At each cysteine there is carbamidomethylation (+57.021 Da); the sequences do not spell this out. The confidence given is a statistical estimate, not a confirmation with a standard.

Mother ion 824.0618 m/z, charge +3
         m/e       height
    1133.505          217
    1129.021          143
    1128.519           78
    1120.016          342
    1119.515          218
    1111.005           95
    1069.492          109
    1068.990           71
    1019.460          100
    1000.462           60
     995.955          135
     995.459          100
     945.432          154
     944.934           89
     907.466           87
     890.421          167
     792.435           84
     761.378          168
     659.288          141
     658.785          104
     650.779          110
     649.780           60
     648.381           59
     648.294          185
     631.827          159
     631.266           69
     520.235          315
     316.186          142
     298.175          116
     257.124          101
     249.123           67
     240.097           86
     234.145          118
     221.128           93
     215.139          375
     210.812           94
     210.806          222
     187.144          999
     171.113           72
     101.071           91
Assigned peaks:
mz,ion
234.145,y2
520.235,y5
648.294,y6
761.378,y7
890.421,y8
1019.460,y9
1133.505,y10
631.266,y6-NH3
298.175,int(TIT-H2O)
316.186,int(TIT)
101.071,immonium Q
Top candidate: ADQ[+0.9840]RTITFTSSKNEELQGNDSK
Chance of being right: 65%
Lower-ranked matches: ADQRTITFTSSKNEELQGNDSK at M+1, probability 15%; ADQRTITFTSSKN[+0.9840]EELQGNDSK, probability 10%
Protein: Zinc finger MYM-type protein 2 (ZMYM2, Q9UBW7)
Taxon: Homo sapiens

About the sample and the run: Sampled organism(s): Homo sapiens. Recorded for this sample: strain: U2OS; material: cells; extract: SUMO-modified peptides enriched; method: Q Exactive HF, unfractionated; fraction: unfractionated. Ion dissociation was performed by HCD.